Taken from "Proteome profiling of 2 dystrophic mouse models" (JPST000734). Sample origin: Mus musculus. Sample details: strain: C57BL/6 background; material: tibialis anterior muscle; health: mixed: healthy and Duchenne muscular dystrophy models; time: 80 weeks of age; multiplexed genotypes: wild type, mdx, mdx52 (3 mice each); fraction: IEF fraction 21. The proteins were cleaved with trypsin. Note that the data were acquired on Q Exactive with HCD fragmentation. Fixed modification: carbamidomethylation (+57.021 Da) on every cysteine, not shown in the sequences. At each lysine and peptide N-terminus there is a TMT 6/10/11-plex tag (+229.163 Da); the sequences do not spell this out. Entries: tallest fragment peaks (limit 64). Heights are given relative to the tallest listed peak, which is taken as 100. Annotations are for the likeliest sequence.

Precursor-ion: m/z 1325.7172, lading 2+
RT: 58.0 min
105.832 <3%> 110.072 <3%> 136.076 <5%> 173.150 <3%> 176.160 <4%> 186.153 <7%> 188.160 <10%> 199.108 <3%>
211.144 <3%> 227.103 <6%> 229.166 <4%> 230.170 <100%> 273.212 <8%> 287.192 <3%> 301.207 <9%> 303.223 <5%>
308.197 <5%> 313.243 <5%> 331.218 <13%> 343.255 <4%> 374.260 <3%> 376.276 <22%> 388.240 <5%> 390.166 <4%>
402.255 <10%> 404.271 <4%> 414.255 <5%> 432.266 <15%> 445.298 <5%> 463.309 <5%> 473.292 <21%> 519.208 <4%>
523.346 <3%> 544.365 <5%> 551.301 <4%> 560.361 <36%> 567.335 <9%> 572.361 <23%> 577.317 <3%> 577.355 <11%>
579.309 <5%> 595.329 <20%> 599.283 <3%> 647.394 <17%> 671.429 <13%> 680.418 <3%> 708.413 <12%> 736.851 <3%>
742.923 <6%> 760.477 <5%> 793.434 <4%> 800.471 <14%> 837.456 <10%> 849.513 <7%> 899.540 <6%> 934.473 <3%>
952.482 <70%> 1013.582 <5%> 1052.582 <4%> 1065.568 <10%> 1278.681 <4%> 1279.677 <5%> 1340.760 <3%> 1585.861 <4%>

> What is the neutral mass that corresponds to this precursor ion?
2649.420 Da, found by subtracting 1.00728 from the m/z and multiplying the difference by 2.

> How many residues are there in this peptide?
Its length is 19 residues.

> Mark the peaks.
{"136.08": "Imm-Y", "199.11": "int(PE-28)", "211.14": "int(LP)", "227.10": "int(PE)", "230.17": "cleaved tag", "303.22": "a1", "308.20": "int(LPP)", "331.22": "b1", "376.28": "y1", "390.17": "int(PEY)", "404.27": "a2", "414.26": "b2-18", "432.27": "b2", "445.30": "y2-18", "463.31": "y2", "519.21": "int(PEYE)", "560.36": "y3", "567.34": "a3", "577.32": "b3-18", "595.33": "b3", "647.39": "y4", "680.42": "a4", "708.41": "b4", "760.48": "y5", "793.43": "y12(2+)", "837.46": "b5", "934.47": "b6-18", "952.48": "b6", "1052.58": "y7", "1065.57": "b7", "1278.68": "y9", "1279.68": "y9 M+1", "1585.86": "y12"}

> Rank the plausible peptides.
TTYLEDLPPLPEYELSPSK
Confidence in the match: 99%